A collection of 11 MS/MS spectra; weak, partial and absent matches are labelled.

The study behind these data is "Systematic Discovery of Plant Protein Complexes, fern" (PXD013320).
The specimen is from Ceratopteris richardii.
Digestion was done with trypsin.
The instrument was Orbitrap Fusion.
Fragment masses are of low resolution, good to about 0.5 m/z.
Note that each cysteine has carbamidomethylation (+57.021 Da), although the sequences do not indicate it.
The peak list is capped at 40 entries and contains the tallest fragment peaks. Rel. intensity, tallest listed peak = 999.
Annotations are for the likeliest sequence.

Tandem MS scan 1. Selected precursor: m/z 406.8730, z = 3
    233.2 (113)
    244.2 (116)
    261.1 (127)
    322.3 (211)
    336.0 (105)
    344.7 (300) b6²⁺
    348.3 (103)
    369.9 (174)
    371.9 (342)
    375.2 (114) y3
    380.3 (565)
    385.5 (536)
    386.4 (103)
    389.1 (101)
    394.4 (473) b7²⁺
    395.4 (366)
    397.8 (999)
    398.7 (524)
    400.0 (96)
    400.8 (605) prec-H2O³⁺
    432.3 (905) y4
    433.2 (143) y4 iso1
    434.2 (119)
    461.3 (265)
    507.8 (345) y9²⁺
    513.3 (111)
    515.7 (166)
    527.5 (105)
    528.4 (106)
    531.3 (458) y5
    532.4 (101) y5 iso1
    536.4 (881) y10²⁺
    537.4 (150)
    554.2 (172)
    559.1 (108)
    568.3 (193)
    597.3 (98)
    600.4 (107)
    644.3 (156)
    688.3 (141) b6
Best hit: FGM[+15.9949]HAQVGTVR [fairly high, 90%]

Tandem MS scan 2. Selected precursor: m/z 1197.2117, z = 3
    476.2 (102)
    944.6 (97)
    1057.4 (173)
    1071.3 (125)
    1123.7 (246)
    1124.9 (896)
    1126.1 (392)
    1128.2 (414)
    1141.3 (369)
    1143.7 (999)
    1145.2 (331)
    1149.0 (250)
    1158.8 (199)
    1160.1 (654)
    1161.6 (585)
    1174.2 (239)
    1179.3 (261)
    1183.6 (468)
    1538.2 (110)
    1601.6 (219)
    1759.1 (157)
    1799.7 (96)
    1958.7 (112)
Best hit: no confident match

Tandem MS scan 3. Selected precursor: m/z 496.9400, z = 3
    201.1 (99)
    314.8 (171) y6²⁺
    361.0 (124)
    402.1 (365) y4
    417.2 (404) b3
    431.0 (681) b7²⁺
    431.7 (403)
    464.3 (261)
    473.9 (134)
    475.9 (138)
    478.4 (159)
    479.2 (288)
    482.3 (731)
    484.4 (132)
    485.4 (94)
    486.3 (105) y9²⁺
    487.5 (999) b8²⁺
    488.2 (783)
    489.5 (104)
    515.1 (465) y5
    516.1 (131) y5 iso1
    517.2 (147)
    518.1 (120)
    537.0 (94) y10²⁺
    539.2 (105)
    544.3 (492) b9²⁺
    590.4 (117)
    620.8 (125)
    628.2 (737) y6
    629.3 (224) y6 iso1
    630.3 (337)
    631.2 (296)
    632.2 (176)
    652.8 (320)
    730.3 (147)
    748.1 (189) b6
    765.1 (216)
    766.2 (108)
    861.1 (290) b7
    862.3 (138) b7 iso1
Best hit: YRPTDDIILPTGK [fairly high, 85%]

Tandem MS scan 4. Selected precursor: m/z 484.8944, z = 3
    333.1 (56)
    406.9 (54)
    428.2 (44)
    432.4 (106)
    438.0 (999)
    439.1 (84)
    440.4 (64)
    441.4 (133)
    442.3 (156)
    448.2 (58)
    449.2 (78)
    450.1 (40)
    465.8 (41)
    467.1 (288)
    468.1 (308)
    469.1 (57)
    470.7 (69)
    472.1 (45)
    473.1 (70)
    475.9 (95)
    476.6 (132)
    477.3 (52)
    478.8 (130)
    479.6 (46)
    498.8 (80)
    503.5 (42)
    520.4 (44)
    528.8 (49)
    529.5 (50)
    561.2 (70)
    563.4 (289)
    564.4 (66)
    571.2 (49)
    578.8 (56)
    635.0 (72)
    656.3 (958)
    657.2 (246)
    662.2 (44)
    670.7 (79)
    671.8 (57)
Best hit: not identified

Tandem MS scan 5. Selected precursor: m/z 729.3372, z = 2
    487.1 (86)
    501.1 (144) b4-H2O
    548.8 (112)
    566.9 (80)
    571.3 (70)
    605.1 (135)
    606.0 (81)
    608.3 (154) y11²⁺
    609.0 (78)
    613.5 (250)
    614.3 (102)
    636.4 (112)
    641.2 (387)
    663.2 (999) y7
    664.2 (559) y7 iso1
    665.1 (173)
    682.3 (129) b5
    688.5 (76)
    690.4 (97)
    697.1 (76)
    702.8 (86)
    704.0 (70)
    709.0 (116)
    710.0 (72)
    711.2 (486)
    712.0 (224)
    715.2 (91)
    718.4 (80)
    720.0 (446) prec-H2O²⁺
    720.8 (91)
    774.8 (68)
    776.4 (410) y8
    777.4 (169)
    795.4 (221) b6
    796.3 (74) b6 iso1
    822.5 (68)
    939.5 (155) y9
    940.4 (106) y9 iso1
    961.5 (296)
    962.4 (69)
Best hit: ELM[+15.9949]EYLPM[+15.9949]GGSAK [fairly high, 85%]

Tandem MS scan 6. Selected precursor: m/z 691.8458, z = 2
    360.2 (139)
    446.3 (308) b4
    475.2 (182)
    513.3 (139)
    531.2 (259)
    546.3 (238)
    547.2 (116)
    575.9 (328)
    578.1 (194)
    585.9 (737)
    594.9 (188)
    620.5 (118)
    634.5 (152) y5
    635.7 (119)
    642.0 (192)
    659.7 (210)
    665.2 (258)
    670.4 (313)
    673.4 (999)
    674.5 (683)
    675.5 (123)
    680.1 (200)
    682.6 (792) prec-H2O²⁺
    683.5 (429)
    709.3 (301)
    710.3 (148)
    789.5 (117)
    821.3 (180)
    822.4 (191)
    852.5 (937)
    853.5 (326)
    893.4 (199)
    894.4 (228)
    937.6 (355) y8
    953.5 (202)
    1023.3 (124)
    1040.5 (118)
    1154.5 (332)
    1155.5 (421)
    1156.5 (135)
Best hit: QMSVTAMVKEMK [very low, 30%]; alternatively NIMKDAVM[+15.9949]QTSK selected as M+1 [very low, 5%]
Another sequence also explains some of the peaks.

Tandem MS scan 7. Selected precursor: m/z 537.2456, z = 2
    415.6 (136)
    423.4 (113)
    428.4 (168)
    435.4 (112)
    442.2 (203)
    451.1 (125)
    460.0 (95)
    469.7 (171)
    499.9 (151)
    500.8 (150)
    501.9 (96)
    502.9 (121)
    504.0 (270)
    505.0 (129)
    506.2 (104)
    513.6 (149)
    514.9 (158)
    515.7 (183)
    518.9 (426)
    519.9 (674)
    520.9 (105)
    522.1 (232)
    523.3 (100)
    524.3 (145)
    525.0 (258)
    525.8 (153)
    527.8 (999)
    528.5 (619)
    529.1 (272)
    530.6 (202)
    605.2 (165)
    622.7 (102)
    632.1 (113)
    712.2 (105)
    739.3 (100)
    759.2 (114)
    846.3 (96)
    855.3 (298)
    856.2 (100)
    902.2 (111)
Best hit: no confident match

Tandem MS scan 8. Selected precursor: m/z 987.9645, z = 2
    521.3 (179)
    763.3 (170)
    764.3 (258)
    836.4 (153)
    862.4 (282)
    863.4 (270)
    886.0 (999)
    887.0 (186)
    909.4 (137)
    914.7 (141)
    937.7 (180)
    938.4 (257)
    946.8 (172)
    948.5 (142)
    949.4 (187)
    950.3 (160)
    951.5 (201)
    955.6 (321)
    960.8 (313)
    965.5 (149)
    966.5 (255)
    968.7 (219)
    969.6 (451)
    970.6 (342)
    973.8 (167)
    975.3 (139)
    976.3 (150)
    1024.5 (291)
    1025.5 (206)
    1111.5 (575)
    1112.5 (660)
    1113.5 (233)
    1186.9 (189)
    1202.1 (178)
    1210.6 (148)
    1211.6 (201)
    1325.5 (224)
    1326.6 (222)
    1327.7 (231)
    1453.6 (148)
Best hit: none found

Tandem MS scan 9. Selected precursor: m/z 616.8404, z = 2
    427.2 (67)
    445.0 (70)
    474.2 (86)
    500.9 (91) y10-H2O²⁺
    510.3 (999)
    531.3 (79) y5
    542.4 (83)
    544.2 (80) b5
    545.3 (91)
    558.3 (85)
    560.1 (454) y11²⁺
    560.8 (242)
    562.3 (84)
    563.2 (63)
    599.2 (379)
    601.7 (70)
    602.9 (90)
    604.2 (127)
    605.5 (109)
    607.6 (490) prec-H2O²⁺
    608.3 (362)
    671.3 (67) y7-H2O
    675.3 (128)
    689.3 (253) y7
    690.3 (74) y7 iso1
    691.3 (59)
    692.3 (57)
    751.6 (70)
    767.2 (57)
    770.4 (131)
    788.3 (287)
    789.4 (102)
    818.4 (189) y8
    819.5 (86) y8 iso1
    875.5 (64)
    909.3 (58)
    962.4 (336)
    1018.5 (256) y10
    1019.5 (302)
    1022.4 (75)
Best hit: ITSIEGTVDGIK [fairly high, 90%]

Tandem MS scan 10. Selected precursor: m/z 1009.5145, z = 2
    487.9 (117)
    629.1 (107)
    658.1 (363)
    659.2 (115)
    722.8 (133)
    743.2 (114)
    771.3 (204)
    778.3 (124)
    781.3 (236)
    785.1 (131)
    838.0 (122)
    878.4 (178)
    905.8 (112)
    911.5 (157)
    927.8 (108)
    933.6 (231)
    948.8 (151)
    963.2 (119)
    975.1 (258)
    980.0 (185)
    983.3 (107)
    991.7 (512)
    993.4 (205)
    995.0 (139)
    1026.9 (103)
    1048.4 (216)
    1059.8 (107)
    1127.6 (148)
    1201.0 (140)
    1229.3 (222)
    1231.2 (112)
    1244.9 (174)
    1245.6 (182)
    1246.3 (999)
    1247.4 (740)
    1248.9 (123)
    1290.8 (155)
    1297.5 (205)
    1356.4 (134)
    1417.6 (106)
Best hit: no peptide assigned

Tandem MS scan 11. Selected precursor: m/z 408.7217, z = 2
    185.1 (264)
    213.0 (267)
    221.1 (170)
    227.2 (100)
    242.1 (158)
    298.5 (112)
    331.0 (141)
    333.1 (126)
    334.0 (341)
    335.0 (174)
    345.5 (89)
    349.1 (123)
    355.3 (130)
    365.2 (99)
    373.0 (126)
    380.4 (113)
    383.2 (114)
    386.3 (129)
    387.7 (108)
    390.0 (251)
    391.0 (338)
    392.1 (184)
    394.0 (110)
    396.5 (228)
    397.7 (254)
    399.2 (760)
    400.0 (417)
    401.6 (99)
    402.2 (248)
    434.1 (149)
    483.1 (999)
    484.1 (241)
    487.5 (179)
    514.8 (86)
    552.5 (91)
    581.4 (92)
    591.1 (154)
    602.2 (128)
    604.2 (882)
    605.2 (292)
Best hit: no reliable match